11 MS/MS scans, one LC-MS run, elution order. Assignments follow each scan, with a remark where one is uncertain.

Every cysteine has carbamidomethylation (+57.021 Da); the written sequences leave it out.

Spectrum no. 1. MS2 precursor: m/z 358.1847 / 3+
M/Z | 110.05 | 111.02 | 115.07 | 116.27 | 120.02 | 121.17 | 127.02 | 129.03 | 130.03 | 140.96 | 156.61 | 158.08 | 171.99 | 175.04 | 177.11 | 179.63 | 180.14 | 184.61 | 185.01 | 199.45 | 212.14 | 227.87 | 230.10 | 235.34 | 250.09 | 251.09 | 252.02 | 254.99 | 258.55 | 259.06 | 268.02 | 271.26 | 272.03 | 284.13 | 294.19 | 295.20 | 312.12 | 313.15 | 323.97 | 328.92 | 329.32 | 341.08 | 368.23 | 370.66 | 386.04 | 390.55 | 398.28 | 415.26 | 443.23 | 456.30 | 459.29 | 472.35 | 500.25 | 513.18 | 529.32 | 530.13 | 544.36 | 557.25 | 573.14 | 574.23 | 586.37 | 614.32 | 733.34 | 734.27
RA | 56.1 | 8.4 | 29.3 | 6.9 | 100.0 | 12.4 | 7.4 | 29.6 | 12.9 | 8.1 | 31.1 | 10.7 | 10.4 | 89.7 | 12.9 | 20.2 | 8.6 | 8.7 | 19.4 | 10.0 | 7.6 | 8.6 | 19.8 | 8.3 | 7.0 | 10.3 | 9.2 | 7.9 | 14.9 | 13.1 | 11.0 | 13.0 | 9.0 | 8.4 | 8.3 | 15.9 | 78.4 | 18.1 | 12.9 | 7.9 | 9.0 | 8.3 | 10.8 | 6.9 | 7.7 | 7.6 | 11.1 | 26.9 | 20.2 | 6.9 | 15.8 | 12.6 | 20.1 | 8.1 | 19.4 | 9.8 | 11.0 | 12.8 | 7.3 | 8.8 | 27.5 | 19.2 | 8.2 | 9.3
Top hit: KTEVDTSHR [moderate, 80%]
Ions assigned:
imm. H 110.05
y2++ 156.61
y1-NH3 158.08
y1 175.04
b3++ 180.14
b2-H2O 212.14
b2 230.10
y2 312.12
y4 500.25
b5 573.14

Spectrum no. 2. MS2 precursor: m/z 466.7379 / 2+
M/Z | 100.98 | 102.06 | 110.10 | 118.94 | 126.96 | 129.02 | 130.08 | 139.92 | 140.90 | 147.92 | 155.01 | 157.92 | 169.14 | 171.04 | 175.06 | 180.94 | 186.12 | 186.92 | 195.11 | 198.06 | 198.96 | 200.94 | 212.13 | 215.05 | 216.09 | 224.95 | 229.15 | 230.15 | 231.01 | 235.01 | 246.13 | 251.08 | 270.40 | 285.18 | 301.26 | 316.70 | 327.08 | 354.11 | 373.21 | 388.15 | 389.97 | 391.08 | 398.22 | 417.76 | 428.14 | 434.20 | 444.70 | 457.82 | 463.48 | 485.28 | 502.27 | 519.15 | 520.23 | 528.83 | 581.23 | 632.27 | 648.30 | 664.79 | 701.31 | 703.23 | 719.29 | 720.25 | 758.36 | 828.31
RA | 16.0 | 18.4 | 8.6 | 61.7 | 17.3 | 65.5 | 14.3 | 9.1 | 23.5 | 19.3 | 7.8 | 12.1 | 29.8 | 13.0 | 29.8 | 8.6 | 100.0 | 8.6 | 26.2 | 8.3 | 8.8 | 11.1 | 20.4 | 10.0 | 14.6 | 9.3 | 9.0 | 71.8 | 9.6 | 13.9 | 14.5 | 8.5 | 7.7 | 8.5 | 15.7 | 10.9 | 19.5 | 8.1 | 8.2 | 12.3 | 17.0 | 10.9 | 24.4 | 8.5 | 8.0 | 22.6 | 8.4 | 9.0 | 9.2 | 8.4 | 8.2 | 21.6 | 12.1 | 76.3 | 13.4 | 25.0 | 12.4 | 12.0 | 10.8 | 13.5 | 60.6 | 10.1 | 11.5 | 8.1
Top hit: TQAPTKASE [moderate, 80%]
Ions assigned:
y1 147.92
b2-H2O 212.13
b2 230.15
y2 235.01
b3 301.26
y6++ 316.70
b4 398.22
y4 434.20
prec-H2O++ 457.82
y6 632.27
y7 703.23

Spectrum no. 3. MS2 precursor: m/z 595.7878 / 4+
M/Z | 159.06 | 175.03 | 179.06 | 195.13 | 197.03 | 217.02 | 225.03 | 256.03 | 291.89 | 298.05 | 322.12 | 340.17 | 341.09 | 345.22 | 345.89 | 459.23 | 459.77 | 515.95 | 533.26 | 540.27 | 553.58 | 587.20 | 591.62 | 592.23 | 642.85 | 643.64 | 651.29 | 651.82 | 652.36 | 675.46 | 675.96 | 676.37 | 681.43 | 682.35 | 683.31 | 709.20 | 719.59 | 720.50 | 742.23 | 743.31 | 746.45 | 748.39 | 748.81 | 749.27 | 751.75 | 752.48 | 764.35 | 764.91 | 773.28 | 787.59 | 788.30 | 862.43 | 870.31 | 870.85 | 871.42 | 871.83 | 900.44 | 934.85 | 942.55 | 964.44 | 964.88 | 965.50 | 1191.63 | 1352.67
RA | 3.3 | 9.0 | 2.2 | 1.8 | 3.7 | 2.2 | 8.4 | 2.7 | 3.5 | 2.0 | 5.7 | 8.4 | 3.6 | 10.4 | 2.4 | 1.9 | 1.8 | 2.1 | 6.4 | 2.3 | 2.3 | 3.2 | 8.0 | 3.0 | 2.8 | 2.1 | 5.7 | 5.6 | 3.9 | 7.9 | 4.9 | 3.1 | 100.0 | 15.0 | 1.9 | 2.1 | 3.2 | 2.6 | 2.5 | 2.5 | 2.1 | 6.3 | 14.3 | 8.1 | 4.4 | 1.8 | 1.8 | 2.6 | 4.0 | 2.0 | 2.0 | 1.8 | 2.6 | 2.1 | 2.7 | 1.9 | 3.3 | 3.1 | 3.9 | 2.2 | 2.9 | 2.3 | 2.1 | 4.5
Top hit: HSDPWGRQDQQQLDRPFNR [very high, 98%]
Ions assigned:
imm. W 159.06
y1 175.03
a2 197.03
b2 225.03
b3-H2O 322.12
b3 340.17
y5++ 345.22
y4 533.26
b9++ 540.27
y9++ 587.20
y10++ 651.29
y16+++ 681.43
y18+++ 748.81
y7-NH3 900.44
b8 964.44

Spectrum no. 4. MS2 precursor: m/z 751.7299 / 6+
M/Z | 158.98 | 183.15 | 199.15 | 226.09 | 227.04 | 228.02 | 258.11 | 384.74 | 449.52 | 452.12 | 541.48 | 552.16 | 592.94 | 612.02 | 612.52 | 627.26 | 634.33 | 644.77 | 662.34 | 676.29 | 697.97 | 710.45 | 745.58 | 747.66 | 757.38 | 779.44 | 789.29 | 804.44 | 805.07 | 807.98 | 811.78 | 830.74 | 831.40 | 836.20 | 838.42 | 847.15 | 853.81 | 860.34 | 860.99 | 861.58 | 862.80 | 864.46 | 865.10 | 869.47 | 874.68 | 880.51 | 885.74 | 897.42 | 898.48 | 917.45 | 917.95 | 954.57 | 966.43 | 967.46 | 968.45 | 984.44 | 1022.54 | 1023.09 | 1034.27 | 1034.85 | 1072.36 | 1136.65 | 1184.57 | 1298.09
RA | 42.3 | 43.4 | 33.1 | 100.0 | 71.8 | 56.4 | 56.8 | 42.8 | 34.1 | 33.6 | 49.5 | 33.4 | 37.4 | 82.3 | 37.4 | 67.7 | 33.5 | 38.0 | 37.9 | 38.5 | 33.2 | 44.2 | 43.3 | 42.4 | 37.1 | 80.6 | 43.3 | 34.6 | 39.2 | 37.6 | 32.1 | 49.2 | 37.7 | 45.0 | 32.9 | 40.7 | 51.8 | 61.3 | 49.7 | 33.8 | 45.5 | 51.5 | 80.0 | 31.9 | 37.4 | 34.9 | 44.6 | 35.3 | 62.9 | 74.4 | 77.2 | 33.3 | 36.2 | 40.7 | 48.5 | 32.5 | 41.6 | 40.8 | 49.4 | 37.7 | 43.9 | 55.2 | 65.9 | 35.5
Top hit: no reliable match

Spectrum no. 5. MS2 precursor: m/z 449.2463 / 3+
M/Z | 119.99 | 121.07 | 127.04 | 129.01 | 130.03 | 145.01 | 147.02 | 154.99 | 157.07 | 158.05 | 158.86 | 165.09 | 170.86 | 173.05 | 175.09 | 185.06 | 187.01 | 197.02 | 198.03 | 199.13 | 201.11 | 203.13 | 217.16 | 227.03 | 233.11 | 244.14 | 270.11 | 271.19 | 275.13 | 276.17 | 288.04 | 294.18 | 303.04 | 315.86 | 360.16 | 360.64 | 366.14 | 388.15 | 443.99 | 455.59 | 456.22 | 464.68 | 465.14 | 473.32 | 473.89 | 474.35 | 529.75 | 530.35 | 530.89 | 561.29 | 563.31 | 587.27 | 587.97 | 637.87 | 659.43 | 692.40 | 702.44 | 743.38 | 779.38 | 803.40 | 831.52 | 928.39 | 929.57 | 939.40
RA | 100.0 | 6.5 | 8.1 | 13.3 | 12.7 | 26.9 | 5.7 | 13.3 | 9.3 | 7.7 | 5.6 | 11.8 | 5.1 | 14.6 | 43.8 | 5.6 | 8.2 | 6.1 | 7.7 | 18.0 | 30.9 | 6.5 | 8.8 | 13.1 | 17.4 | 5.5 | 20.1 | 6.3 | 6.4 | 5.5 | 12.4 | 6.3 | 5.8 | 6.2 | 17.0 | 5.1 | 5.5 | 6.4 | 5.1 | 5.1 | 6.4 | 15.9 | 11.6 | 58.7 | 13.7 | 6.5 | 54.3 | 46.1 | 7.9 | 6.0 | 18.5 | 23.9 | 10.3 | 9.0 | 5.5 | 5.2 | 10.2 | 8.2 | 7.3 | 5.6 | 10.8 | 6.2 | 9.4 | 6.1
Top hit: ATDLPERFQLR [high, 95%]
Ions assigned:
imm. F 119.99
b2-H2O 154.99
y1-H2O 157.07
b2 173.05
y1 175.09
b4++ 201.11
b3-H2O or y2-H2O 270.11
b3 or y2 288.04
y5++ 360.16
y7++ 473.32
y8++ or b9++ 529.75
y4 563.31
y9++ 587.27
y10++ 637.87

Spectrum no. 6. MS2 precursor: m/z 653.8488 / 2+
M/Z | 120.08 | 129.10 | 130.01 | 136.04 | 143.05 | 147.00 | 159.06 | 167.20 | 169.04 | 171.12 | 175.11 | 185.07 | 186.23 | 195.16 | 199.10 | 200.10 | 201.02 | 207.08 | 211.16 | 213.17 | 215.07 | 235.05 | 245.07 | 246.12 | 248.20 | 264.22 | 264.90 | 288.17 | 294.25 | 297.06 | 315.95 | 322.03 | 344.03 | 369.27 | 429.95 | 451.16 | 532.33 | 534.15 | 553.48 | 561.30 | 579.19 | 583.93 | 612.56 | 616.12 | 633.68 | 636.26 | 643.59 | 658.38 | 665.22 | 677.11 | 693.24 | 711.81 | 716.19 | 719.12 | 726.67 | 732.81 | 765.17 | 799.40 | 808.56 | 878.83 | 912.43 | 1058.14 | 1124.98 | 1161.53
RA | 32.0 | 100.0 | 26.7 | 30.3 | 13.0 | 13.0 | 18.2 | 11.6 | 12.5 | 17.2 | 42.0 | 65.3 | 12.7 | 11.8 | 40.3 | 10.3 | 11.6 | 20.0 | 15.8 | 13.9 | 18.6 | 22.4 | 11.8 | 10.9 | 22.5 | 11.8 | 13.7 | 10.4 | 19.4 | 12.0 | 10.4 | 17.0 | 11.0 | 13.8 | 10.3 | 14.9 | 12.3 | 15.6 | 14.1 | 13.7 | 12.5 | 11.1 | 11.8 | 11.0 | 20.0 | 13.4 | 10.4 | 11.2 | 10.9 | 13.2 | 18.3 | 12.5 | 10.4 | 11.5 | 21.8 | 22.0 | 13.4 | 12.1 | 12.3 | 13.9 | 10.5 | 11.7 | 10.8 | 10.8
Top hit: unidentified

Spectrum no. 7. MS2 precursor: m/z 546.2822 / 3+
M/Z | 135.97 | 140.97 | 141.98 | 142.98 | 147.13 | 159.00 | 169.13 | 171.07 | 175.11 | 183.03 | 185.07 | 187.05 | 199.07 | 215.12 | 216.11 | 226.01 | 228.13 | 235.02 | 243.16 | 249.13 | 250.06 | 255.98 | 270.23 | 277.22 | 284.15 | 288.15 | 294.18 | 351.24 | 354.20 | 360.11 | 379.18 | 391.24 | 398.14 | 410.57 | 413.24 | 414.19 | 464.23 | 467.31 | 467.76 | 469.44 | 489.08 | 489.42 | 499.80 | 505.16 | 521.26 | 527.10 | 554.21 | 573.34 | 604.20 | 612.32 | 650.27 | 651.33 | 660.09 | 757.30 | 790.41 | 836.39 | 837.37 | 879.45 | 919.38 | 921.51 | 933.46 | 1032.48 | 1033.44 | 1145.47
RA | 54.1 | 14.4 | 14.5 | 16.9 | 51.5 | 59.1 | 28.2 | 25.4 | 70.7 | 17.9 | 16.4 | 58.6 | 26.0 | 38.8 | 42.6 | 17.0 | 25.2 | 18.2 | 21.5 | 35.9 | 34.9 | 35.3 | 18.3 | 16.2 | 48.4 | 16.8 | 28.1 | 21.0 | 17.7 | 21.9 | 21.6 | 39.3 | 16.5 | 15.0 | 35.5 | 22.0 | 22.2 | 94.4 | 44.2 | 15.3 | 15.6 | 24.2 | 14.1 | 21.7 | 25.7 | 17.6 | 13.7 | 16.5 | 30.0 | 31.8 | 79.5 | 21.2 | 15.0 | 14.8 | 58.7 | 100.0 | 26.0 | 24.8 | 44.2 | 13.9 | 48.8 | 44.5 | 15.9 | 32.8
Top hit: ITNYLLEWDEGKR [very high, 99%]
Ions assigned:
imm. Y 135.97
imm. W 159.00
y1 175.11
a2 187.05
b2 215.12
y3 360.11
a4 464.23
y9++ 573.34
y5 604.20
y6 790.41
y7 919.38
y8 1032.48
y9 1145.47

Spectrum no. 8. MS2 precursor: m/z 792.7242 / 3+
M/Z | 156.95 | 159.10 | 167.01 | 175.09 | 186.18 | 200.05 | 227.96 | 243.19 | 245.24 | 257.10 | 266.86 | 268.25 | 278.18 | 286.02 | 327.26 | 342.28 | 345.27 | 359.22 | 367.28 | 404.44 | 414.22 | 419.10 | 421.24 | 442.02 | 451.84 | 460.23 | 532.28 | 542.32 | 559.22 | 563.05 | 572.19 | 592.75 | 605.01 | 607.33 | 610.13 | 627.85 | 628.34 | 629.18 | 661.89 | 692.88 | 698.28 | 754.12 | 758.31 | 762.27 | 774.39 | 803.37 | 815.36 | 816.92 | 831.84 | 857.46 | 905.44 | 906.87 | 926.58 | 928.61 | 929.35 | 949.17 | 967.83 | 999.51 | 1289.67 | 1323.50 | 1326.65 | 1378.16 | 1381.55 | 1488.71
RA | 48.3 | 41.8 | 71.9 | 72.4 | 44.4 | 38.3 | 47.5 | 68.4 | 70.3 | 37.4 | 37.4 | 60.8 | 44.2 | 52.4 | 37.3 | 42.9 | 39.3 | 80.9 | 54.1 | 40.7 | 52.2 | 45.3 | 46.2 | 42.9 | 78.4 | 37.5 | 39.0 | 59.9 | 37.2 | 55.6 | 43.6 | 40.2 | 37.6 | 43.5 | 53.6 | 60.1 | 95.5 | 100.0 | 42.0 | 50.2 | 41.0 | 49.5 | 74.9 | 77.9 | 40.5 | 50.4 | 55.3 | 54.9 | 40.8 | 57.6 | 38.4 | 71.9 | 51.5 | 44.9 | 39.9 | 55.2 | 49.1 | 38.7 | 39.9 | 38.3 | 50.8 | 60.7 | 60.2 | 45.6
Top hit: unidentified

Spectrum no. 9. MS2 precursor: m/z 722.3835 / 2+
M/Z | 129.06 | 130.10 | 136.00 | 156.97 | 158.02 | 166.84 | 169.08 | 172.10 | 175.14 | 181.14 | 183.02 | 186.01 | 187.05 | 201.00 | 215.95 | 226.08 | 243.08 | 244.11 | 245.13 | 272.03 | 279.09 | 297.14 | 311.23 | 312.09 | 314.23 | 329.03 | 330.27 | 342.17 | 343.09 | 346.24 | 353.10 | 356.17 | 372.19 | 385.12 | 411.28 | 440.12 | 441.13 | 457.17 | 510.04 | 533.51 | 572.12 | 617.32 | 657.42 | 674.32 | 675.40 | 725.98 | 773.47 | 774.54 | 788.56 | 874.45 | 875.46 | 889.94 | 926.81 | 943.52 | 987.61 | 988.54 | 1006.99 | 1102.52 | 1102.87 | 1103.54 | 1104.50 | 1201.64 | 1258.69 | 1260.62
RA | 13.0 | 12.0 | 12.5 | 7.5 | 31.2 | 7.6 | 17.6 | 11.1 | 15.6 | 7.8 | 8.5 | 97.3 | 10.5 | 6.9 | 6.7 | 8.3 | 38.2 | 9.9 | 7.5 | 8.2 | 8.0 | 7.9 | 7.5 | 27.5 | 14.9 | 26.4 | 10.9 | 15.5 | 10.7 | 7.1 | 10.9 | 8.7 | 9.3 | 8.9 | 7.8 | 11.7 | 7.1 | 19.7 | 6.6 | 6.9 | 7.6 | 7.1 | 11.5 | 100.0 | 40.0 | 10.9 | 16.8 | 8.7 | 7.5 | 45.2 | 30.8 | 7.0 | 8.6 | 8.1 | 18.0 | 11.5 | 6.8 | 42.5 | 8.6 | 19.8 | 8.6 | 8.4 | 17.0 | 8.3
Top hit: none found

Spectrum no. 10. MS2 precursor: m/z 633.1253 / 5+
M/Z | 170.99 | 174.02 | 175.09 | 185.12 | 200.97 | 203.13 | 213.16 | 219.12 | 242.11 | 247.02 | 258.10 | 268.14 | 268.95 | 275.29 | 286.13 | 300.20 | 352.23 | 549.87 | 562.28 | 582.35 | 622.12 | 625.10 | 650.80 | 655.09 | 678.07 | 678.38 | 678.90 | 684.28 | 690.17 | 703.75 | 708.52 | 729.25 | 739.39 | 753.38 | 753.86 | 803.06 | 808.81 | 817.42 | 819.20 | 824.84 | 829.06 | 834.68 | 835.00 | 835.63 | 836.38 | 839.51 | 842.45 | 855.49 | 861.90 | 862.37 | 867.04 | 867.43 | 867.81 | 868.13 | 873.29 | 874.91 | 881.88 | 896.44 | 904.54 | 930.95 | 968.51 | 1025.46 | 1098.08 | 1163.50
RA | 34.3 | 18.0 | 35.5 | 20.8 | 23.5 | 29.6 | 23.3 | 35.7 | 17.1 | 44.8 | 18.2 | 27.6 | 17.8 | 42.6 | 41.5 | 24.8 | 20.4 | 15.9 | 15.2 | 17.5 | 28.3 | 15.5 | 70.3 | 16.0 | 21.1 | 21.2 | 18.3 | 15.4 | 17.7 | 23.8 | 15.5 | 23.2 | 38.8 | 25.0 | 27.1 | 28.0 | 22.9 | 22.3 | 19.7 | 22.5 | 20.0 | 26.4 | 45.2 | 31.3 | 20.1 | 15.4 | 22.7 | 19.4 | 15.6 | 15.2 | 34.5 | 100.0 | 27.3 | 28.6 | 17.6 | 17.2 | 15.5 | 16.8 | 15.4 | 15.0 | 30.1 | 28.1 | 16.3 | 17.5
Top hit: no reliable match

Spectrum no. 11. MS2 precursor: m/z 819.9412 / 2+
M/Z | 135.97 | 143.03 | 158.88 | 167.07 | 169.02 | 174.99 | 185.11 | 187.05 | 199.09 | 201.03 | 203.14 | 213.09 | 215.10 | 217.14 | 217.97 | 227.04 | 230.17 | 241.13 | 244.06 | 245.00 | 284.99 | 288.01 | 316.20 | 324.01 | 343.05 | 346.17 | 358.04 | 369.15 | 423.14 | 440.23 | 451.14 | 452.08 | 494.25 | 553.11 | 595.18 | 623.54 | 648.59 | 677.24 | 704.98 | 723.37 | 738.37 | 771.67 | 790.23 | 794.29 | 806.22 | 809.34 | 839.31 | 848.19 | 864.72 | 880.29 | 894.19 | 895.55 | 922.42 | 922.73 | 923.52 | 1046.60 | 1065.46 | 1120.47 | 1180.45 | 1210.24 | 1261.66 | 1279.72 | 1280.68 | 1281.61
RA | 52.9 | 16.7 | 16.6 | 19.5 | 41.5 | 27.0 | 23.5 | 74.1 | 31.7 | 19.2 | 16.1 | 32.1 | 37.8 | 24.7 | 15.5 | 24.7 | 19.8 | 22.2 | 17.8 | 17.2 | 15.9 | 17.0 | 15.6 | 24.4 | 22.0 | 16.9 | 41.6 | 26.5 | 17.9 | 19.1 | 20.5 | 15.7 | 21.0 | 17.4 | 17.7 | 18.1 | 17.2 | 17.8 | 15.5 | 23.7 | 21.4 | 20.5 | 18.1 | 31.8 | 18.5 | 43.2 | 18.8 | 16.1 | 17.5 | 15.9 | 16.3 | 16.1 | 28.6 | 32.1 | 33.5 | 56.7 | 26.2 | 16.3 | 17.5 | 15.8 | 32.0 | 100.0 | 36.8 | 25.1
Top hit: no confident match

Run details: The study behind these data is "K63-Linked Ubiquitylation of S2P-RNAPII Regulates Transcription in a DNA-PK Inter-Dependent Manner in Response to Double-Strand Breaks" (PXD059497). The material is from Homo sapiens. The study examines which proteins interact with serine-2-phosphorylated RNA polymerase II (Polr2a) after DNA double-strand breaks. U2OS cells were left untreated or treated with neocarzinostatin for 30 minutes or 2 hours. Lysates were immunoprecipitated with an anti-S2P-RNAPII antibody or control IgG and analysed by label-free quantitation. Conditions of this sample: strain: U2OS; material: cell lysate immunoprecipitate; treatment: neocarzinostatin; time: 2 h; antibody: S2P-RNAPII; extract: immunoprecipitation, on-bead digestion. The proteins were cleaved with trypsin. Instrument used: Orbitrap Fusion Lumos. Fragmentation used: HCD. Expect fragment mass errors of up to 0.5 m/z.